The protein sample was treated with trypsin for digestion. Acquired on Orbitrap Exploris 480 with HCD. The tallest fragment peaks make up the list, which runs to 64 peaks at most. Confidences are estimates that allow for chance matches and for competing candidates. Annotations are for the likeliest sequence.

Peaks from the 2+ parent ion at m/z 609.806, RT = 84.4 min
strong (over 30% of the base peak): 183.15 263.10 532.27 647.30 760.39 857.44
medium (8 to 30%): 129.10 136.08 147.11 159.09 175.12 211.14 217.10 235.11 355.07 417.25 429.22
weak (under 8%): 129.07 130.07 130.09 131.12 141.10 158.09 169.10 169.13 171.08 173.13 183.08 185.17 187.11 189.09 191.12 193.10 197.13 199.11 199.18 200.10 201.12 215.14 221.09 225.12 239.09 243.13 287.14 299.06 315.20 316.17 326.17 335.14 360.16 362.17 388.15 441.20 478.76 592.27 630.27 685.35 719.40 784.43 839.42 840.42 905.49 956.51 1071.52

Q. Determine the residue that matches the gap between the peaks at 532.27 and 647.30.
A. Delta = 115.03; match: asparagine (N) with deamidation (residue mass 115.03).

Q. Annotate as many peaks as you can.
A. 175.12: y1 +R | 417.25: y3 +IE | 532.27: y4 +D | 647.30: y5 +N[Deamidated] | 760.39: y6 +I | 857.44: y7 +P | 429.22: y7^2 | 956.51: y8 +V | 478.76: y8^2 | 263.10: b2 +FD | 362.17: b3 +V | 158.09: y1-NH3 | 287.14: y2-NH3 | 630.27: y5-NH3 | 839.42: y7-H2O | 235.11: a2 | 169.13: internal VP-CO | 183.15: internal PI-CO | 197.13: internal VP | 211.14: internal PI | 215.14: internal IE-CO | 225.12: internal IE-H2O | 243.13: internal IE | 326.17: internal PIN[Deamidated] | 441.20: internal PIN[Deamidated]D

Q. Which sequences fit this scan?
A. FDVPIN[Deamidated]DIER
Confidence in the match: 0.99

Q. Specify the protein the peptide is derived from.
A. Ribosomal protein S15A (RpS15A, Q5UAM7), residues 79 to 88.

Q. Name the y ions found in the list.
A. y1, y3, y4, y5, y6, y7 and y8.

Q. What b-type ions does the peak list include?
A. b2 and b3.

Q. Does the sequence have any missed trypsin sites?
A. It has none.